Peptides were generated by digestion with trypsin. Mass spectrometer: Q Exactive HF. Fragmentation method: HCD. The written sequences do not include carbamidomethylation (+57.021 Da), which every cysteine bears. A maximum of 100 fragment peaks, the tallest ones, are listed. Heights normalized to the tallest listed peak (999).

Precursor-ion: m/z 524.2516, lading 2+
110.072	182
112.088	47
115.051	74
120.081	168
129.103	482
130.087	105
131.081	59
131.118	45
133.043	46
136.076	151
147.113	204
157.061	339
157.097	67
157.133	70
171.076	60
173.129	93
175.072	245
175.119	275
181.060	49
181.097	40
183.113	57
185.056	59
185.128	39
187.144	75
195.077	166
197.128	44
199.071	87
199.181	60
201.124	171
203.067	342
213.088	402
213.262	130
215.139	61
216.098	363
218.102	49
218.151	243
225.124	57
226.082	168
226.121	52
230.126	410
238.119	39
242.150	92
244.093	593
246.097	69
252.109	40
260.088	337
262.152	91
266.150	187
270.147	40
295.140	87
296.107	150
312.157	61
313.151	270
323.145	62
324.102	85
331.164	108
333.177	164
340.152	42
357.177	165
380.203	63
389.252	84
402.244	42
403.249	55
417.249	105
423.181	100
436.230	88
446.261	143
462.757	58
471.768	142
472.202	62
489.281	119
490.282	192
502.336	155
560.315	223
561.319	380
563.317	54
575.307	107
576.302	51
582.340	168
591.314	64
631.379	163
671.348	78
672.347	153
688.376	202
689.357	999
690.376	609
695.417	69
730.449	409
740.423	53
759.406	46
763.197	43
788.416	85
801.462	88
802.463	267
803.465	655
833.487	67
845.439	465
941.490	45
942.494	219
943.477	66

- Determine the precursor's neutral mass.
  1046.489 Da, i.e. (m/z − 1.00728) × 2.

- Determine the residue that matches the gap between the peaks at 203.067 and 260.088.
  Observed difference: 57.021. Matching residue: glycine (G). Residue mass: 57.021.

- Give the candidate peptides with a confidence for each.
  SDGVNELDAK
Probability: 99%

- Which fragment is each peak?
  [(147.11, "y1"), (218.15, "y2"), (333.18, "y3"), (446.26, "y4"), (575.31, "y5"), (788.42, "y7"), (845.44, "y8"), (203.07, "b2"), (260.09, "b3"), (129.10, "y1-H2O"), (130.09, "y1-NH3"), (201.12, "y2-NH3"), (185.06, "b2-H2O"), (175.07, "a2"), (357.18, "internal NEL"), (472.20, "internal NELD")]